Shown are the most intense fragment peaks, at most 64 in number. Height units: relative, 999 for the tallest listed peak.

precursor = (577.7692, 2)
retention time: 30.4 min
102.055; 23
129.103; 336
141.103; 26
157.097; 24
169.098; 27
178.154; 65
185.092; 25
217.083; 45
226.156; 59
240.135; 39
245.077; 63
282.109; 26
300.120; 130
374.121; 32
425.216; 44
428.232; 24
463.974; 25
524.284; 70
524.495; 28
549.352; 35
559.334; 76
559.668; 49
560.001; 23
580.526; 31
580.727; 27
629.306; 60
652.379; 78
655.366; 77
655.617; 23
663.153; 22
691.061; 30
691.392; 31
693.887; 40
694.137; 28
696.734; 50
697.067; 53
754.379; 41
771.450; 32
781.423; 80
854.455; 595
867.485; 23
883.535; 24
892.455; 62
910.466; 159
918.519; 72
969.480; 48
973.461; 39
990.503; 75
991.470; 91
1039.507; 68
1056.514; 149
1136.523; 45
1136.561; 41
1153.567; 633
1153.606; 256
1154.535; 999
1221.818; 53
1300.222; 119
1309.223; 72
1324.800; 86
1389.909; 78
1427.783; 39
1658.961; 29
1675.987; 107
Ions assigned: 102.055 E immonium, 217.083 a2, 245.077 b2, 374.121 b3, 425.216 y3, 524.284 y4, 652.379 y5, 781.423 y6, 892.455 y7-H2O, 910.466 y7, 973.461 b8, 1039.507 y8, 1154.535 precursor
Peptide: DEEEKVSRY - 90%
Elemental formula: C48H75N13O20 | Monoisotopic mass: 1153.5251 Da | Precursor mass error: -1.1 ppm | Source protein: Arf-GAP with Rho-GAP domain, ANK repeat and PH domain-containing protein 1 (ARAP1, Q96P48) | Protein positions: 1059-1067
Apparently also in the isolation window: PSDPKQYRY (2+), giving 185.092 b2, 300.120 b3, 629.306 y4, 854.455 y6, 969.480 y7, 1056.514 y8

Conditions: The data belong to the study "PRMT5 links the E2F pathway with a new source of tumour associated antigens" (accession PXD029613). The specimen is from Homo sapiens. The sample: strain: HCT116; material: colon cancer cells. Enzyme: none (no digestion step). Data acquired on Orbitrap Fusion Lumos.